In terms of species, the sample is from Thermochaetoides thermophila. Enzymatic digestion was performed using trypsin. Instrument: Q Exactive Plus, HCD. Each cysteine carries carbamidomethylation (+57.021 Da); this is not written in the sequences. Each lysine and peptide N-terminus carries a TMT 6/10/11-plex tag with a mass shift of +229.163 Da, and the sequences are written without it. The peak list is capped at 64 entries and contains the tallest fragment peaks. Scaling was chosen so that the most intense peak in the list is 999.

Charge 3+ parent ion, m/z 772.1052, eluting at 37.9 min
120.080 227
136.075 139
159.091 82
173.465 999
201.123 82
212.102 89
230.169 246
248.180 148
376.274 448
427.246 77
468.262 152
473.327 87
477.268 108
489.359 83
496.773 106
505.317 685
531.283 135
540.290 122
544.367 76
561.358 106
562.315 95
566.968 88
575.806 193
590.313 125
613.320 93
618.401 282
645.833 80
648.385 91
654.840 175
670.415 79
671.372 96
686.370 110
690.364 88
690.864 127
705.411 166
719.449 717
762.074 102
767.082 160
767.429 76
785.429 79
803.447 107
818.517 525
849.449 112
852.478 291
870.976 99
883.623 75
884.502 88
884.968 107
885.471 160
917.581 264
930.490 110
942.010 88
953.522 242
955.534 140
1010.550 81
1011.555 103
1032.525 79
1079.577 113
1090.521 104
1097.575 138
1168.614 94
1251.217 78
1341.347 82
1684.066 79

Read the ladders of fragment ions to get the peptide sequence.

Neutral precursor mass: 2313.294 Da, from m/z 772.1052 at charge 3+.

Reading the y ions from the C-terminus, with water plus a proton (19.018) as the start:
y1 376.274: +357.256 = K(+229.16)
y2 505.317: +129.043 = E
y3 618.401: +113.084 = L/I
y4 719.449: +101.048 = T
y5 818.517: +99.068 = V
y6 917.581: +99.064 = V
Interval from the last y ion to the full peptide (MH+): 1396.72 = a gap, left open

b fragments, read from the N-terminus, starting with one proton (1.007):
b? 561.358: +560.351 = a gap, left open
b? 648.385: +87.027 = S
b? 705.411: +57.026 = G
b? 852.478: +147.067 = F
b? 953.522: +101.044 = T
b? 1010.550: +57.028 = G
b? 1097.575: +87.025 = S
b? 1168.614: +71.039 = A

Across the two ladders, b 1168.614 to the complement of y 917.581: 229.11 = perhaps Q + T (order unknown)

Reading, N- to C-terminus: [560.351]SGFTGSA[229.11]VVTLEK (unresolved stretches are given as masses). Read L as L or I.

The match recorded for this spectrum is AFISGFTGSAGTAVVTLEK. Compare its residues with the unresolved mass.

560.351: (+229.16)-AFI, 560.353 by calculation
229.11: GTA, 229.106 by calculation
Peptide mass: 2313.299 Da (calculated).

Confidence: almost certain, 99%
Fragment matches:
* 719.449 = y4
* 505.317 = y2
* 818.517 = y5
* 376.274 = y1
* 852.478 = b6
* 618.401 = y3
* 917.581 = y6
* 230.169 = cleaved tag
* 953.522 = b7
* 120.080 = Imm-F
* 705.411 = b5
* 1097.575 = b9
* 1079.577 = b9-H2O
* 561.358 = b3
* 1011.555 = b8 isotope
* 1168.614 = b10
* 648.385 = b4
* 201.123 = int IS
* 1010.550 = b8